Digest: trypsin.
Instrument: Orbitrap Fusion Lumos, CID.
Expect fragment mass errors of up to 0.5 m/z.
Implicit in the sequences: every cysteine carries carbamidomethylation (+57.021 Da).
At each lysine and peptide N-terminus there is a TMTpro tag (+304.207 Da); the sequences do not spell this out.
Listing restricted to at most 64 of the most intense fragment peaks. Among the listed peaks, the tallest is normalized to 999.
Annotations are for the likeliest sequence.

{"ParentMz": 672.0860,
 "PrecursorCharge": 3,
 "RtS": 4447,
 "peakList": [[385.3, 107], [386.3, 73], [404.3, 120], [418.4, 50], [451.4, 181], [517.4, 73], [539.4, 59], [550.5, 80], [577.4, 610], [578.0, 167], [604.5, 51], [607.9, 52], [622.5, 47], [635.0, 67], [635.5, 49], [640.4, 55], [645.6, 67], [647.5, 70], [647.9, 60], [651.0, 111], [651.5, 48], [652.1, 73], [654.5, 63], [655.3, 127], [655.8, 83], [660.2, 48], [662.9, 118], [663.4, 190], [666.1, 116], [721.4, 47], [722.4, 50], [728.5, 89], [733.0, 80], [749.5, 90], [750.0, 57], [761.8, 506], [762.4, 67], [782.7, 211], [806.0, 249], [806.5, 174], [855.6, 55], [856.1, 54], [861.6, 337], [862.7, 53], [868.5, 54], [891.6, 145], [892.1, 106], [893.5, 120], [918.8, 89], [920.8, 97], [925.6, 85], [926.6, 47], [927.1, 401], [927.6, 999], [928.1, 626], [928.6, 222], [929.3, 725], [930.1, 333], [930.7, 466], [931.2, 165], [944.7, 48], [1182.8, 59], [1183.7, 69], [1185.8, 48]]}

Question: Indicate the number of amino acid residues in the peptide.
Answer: A total of 11 residues.

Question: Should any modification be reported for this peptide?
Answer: No, none.

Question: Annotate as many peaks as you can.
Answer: y1 +K (451.4) | y2 +V (550.5) | y4 +GN (721.4) | y5^2 +K (577.4) | y6^2 +D (635.0) | y9^2 +SAA (749.5) | y10^2 +L (806.0) | b1 +V (404.3) | b2 +L (517.4) | b3 +S (604.5) | b6 +AAD (861.6) | b9^2 +KGN (733.0) | b10^2 +V (782.7) | b5-H2O (728.5) | prec-H2O^3 (666.1) | b6 13C (862.7)

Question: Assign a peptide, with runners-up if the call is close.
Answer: VLSAADKGNVK [firm, 99%]